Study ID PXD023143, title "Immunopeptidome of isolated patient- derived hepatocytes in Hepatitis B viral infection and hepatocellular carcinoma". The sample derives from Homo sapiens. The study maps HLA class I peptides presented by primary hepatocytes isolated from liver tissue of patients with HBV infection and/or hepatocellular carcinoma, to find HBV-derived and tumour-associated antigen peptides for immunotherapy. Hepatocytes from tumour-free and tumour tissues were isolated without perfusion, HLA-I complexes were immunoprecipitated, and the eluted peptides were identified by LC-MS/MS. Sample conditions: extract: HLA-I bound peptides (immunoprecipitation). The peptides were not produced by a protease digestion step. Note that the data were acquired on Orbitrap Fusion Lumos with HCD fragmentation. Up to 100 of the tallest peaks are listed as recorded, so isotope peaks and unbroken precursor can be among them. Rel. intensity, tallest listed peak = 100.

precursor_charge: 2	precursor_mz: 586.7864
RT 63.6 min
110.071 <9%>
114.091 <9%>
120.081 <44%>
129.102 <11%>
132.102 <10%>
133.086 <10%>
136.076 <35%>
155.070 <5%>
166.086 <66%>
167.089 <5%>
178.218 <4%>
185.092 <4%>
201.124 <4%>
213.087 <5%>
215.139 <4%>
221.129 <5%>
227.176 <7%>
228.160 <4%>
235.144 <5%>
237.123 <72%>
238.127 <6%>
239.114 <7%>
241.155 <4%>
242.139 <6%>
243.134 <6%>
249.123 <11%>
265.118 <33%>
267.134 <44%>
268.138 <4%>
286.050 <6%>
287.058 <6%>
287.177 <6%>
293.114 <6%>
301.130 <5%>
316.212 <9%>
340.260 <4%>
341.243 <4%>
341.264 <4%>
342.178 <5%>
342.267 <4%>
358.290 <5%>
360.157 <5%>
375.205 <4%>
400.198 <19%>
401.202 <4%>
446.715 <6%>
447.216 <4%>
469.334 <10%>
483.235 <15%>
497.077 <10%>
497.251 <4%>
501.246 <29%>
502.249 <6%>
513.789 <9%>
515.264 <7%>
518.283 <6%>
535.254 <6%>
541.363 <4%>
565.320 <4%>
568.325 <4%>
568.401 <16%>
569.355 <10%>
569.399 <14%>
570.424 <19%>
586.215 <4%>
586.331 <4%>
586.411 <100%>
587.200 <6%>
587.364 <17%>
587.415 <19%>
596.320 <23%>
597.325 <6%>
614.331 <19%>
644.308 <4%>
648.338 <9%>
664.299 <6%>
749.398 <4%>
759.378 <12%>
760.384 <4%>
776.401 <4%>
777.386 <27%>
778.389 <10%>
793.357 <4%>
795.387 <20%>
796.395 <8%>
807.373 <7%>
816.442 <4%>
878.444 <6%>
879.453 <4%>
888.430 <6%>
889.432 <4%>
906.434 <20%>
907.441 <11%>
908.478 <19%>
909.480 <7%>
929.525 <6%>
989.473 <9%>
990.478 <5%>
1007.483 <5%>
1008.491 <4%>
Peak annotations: 110.071 immonium H, 120.081 immonium F, 136.076 immonium Y, 166.086 y1, 167.089 y1 isotope, 215.139 int(TI), 235.144 a2, 239.114 int(HT), 249.123 y2-H2O, 265.118 int(YE-CO), 267.134 y2, 268.138 y2 isotope, 293.114 int(YE), 301.130 int(YH), 400.198 b3, 401.202 b3 isotope, 446.715 y7-H2O++, 447.216 y7-H2O++ isotope, 483.235 b4-H2O, 501.246 b4, 502.249 b4 isotope, 515.264 int(YHTI), 586.331 a5, 596.320 b5-H2O, 597.325 b5-H2O isotope, 614.331 b5, 749.398 a6, 759.378 b6-H2O, 760.384 b6-H2O isotope, 777.386 b6, 778.389 b6 isotope, 878.444 a7, 879.453 a7 isotope, 888.430 b7-H2O, 889.432 b7-H2O isotope, 906.434 b7, 907.441 b7 isotope, 989.473 b8-H2O, 990.478 b8-H2O isotope, 1007.483 b8, 1008.491 b8 isotope
Sequences that fit:
1. VYHTIYETF - 99%
Modified residues: none; Formula: C57H77N11O16; Calculated monoisotopic mass: 1171.5550 Da; Precursor mass error: +2.8 ppm; Share of listed intensity explained: 48%; Cleavages seen: 6 of 8; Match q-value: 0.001; Organism: Homo sapiens; Precursor neutral mass: 1171.558 Da